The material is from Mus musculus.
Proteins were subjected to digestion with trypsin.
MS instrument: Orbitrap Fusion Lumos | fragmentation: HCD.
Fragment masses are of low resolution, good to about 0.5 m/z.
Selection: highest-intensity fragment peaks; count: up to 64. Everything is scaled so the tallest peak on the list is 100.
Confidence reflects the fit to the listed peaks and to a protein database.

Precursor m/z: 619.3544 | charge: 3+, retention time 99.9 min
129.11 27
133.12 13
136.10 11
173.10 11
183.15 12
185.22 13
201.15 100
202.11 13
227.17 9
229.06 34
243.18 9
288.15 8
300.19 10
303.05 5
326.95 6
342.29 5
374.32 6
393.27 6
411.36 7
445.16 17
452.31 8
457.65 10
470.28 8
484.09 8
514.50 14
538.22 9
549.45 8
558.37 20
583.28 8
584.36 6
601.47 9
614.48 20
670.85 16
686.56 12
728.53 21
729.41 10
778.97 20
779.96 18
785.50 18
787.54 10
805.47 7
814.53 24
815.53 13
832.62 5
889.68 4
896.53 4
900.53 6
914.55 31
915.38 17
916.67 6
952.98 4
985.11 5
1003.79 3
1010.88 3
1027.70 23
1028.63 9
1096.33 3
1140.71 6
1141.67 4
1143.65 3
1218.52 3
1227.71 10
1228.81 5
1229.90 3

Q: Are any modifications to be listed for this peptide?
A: None.

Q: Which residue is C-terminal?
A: That is arginine (R).

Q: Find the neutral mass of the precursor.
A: Neutral mass = 3 × (m/z − 1.00728) = 1855.041 Da.

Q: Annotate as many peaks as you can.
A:
ion	m/z
y3 +AGR	303.05
y4 +A	374.32
y5 +A	445.16
y6 +L	558.37
y7 +K	686.56
y8 +V	785.50
y8^2	393.27
y9 +E	914.55
y9^2	457.65
y10 +I	1027.70
y10^2	514.50
y11 +L	1140.71
y12 +S	1227.71
y12^2	614.48
y13^2 +L	670.85
y14^2 +D	728.53
y15^2 +T	778.97
y16^2 +A	814.53
b2 +DL	229.06
b3 +A	300.19
y9-H2O	896.53
y16-H2O^2	805.47
b17-H2O^2	832.62
a2	201.15
y9 M+1	915.38
y10 M+1	1028.63
y11 M+1	1141.67
y12 M+1	1228.81

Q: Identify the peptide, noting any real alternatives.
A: DLATDLSLIEVKLAAAGR 0.99

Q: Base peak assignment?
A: m/z 201.15 corresponds to a2, i.e. the first 2 residues (DL), charge 1+, minus CO.

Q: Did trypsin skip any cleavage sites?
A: 1 (after K12).

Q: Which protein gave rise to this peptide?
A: Microtubule-associated protein 2 (Map2, P20357), residues 909 to 926.